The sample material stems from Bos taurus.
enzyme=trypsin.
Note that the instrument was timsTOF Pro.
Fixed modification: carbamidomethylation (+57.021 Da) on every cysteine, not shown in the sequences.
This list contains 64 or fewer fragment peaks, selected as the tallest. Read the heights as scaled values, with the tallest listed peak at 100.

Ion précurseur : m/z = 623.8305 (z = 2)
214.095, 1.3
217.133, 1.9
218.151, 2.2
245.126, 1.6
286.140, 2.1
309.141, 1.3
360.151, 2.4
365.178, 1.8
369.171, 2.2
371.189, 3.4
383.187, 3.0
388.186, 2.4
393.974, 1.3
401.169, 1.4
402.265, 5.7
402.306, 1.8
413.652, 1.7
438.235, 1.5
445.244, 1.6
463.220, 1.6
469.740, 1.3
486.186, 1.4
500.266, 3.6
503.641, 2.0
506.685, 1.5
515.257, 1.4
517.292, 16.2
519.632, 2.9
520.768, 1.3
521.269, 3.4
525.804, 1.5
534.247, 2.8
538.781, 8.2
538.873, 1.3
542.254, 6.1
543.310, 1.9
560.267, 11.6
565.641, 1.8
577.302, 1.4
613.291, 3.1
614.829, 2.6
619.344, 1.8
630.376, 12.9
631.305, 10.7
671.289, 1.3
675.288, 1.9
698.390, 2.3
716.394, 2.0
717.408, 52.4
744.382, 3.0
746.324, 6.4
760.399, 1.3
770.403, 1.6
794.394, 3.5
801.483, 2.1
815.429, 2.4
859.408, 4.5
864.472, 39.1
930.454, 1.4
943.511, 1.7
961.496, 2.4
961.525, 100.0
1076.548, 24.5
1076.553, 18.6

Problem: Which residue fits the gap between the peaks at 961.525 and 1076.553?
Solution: The difference is 115.028, which corresponds to aspartate (D), residue mass 115.027.

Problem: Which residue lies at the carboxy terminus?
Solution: That is lysine (K).

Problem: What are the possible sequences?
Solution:
1) GIDPFSLDALAK, 0.99

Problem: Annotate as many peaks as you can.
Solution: 402.27 [y4] | 517.29 [y5 +D] | 630.38 [y6 +L] | 717.41 [y7 +S] | 864.47 [y8 +F] | 961.53 [y9 +P] | 1076.55 [y10 +D] | 538.78 [y10²⁺] | 286.14 [b3 +GID] | 383.19 [b4 +P] | 500.27 [y5-NH3] | 943.51 [y9-H2O] | 365.18 [b4-H2O] | 614.83 [parent-H2O²⁺] | 217.13 [internal PF-CO] | 245.13 [internal PF] | 360.15 [internal DPF] | 371.19 [internal DALA] | 560.27 [internal PFSLD] | 631.31 [internal PFSLDA]

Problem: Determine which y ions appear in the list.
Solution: y4, y5, y6, y7, y8, y9 and y10.

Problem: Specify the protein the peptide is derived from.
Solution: T-complex protein 1 subunit zeta-2 (CCT6B, Q3T084), residues 296 to 307 (shared; other genes: 1).

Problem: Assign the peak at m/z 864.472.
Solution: That's y8 at m/z 864.472, in other words the last 8 residues (FSLDALAK), charge 1+.